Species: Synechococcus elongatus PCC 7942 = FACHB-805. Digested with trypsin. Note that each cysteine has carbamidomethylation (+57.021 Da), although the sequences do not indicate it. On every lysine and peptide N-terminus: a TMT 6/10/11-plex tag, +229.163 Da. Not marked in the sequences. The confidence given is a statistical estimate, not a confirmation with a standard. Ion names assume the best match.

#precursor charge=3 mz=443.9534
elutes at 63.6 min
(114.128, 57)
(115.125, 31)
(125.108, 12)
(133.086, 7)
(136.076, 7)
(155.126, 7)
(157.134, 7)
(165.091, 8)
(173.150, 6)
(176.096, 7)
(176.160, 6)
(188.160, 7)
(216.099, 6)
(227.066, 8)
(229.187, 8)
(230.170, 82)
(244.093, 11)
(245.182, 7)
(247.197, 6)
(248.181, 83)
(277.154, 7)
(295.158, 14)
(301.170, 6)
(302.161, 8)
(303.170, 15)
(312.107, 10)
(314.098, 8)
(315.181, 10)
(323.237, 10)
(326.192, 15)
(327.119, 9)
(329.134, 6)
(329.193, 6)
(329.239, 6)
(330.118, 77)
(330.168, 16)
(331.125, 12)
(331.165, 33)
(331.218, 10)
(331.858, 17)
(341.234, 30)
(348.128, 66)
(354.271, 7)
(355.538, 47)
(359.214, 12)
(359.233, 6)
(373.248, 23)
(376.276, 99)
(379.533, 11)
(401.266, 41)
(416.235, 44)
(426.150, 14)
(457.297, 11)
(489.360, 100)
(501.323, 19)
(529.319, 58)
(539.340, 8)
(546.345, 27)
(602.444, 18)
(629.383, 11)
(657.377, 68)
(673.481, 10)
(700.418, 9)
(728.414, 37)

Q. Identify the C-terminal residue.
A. Lysine (K).

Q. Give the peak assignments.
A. y1 at 376.28, y2 at 489.36, y2 2+ at 245.18, y3 at 602.44, y4 at 673.48, b1 at 359.21, b2 at 416.24, b3 at 529.32, b4 at 657.38, b5 at 728.41, a1 at 331.22, a3 at 501.32, a4 at 629.38, a5 at 700.42, cleaved tag at 230.17

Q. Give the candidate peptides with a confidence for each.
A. EGLQALLK (0.99)